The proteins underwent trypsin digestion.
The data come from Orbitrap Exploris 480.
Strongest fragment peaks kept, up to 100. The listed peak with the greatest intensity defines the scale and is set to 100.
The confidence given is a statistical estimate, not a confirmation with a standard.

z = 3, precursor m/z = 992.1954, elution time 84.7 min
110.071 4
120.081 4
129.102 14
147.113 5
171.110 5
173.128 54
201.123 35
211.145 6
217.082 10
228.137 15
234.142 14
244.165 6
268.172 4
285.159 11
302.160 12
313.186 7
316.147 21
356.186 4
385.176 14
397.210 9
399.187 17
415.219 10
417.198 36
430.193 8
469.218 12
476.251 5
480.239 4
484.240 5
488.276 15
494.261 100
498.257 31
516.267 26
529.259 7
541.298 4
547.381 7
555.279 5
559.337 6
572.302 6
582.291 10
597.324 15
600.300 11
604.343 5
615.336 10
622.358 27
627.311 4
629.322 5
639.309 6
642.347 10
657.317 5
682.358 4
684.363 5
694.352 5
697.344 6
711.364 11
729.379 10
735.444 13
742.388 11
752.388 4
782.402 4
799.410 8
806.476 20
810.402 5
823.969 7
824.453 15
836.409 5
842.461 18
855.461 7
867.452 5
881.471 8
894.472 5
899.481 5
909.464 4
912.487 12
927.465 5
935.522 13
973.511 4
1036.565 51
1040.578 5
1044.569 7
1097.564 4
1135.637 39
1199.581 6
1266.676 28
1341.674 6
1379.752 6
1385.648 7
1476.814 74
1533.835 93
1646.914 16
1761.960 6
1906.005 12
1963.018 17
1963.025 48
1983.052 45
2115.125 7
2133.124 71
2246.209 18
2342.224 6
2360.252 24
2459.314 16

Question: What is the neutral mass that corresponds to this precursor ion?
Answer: Computed: 2973.564 Da. Method: (m/z − 1.00728) × 3.

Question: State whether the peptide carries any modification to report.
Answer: No reportable modification.

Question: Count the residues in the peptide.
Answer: Residue count: 29.

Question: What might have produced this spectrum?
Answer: SITDVVNIGIGGSDLGPLMVTEALKPYSK, probability 98%

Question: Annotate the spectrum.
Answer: y1-H2O (129.10); y1 (147.11); a2 (173.13); b2 (201.12); int. PL (211.15); int. TD (217.08); y2 (234.14); int. VVN (313.19); y3 (397.21); b4-H2O (399.19); int. TDVV (415.22); b4 (417.20); y4-H2O (476.25); y4 (494.26); b5-H2O (498.26); b5 (516.27); b6-H2O (597.32); y5-H2O (604.34); b6 (615.34); y5 (622.36); b7-H2O (711.36); b7 (729.38); y6 (735.44); y7 (806.48); y15++ (823.97); b8-H2O (824.45); b8 (842.46); y16++ (881.47); b9 (899.48); y8 (935.52); y19-NH3++ (973.51); y9 (1036.57); y10 (1135.64); y11 (1266.68); y12 (1379.75); y13 (1476.81); y14 (1533.84); y15 (1646.91); y16 (1761.96); y18 (1906.01); y19 (1963.02); y21-H2O (2115.13); y21 (2133.12); y22 (2246.21); y23-H2O (2342.22); y23 (2360.25); y24 (2459.31)

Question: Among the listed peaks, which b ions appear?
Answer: b2, b4, b5, b6, b7, b8 and b9.